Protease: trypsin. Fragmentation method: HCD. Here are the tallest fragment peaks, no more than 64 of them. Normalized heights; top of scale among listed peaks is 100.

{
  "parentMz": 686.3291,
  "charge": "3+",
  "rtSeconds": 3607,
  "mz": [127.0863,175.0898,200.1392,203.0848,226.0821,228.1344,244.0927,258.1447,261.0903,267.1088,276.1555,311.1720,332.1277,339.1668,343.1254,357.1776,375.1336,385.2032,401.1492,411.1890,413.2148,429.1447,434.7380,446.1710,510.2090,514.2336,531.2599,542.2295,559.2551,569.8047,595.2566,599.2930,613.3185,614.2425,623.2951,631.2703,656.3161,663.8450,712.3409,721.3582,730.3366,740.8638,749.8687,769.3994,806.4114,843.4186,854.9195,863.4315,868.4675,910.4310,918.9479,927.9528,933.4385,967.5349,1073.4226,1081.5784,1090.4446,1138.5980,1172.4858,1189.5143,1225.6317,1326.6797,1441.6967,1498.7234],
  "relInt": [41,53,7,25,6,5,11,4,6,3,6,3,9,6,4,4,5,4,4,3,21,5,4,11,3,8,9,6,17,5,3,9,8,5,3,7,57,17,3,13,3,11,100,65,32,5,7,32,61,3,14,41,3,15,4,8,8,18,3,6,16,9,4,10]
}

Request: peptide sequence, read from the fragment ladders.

Precursor at m/z 686.3291 and 3+, hence neutral mass 2055.965 Da.

y ions: C-terminus first, starting mass water plus a proton (19.018):
y2 276.1555: +257.1377 = a mass that would fit E + K, or R + T
y3 413.2148: +137.0593 = H
y4 599.2930: +186.0782 = W
y5 656.3161: +57.0231 = G
y6 769.3994: +113.0833 = L/I
y7 868.4675: +99.0681 = V
y8 967.5349: +99.0674 = V
y9 1081.5784: +114.0435 = N
y10 1138.5980: +57.0196 = G
y11 1225.6317: +87.0337 = S
y12 1326.6797: +101.0480 = T
y13 1441.6967: +115.0170 = D
y14 1498.7234: +57.0267 = G
Gap from the last y ion to MH+: 558.25 = a gap (residues unknown)

Reading the b ions from the N-terminus, with a proton (1.007) as the start:
b2 203.0848: +202.0775 = a mass that would fit A + M, or D + S, or T + T
b3 332.1277: +129.0429 = E
b4 446.1710: +114.0433 = N
b5 559.2551: +113.0841 = L/I
b 1090.4446: +531.1895 = a gap (residues unknown)
b 1189.5143: +99.0697 = V

Together the steps give [gap 202.0775]ENLGDTSGNVVLGWH[gap 257.1377], with each open stretch written as its mass. Each L may be isoleucine.

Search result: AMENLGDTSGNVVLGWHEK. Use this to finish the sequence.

202.0775 = AM (calculated 202.078)
257.1377 = EK (calculated 257.138)
Whole peptide: calculated 2055.968 Da, measured 2055.965.

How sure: secure, 99%
Annotation: y2 +EK (276.1555), y3 +H (413.2148), y4 +W (599.2930), y5 +G (656.3161), y6 +L (769.3994), y6(2+) (385.2032), y7 +V (868.4675), y7(2+) (434.7380), y8 +V (967.5349), y9 +N (1081.5784), y10 +G (1138.5980), y10(2+) (569.8047), y11 +S (1225.6317), y11(2+) (613.3185), y12 +T (1326.6797), y12(2+) (663.8450), y13 +D (1441.6967), y13(2+) (721.3582), y14 +G (1498.7234), y14(2+) (749.8687), y15(2+) +L (806.4114), y16(2+) +N (863.4315), y17(2+) +E (927.9528), b2 +AM (203.0848), b3 +E (332.1277), b4 +N (446.1710), b5 +L (559.2551), b11 (1090.4446), b12 +V (1189.5143), y2-H2O (258.1447), y14-H2O(2+) (740.8638), y16-NH3(2+) (854.9195), y17-H2O(2+) (918.9479), b4-NH3 (429.1447), b5-NH3 (542.2295), b11-NH3 (1073.4226), b12-NH3 (1172.4858), a2 (175.0898), a5 (531.2599), internal NL-CO (200.1392), internal EN-H2O (226.0821), internal NL (228.1344), internal EN (244.0927), internal ME (261.0903), internal HE (267.1088), internal ENL-H2O (339.1668), internal ENL (357.1776), internal MEN (375.1336), internal GWHE (510.2090)